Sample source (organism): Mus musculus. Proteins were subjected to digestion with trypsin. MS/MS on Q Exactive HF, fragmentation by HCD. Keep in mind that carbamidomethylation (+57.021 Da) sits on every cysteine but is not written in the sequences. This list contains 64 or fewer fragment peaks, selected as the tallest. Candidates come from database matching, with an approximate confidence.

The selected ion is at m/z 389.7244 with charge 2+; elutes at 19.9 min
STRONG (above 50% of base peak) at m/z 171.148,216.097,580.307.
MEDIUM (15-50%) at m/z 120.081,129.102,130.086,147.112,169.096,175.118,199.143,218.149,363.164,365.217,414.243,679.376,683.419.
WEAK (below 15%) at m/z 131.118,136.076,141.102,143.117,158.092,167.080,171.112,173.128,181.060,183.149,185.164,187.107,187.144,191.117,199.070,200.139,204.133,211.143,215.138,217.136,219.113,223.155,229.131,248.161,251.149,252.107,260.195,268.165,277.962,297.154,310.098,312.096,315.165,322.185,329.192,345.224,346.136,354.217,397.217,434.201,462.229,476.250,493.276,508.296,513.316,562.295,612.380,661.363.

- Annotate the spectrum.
  y1 +K 147.112, y2 +A 218.149, y3 +F 365.217, y4 +Q 493.276, y5 +S 580.307, y6 +V 679.376, b2 +VV 199.143, y1-H2O 129.102, y1-NH3 130.086, y2-H2O 200.139, y4-NH3 476.250, y5-H2O 562.295, y6-H2O 661.363, b3-H2O 268.165, a2 171.148, int VS-H2O 169.096, int VS 187.107, int FA-CO 191.117, int SQ 216.097, int FA 219.113, int VSQ-H2O 297.154, int VSQ 315.165, int SQF 363.164, int SQFA 434.201, F immonium 120.081

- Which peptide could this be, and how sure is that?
  1. VVSQFAK: very high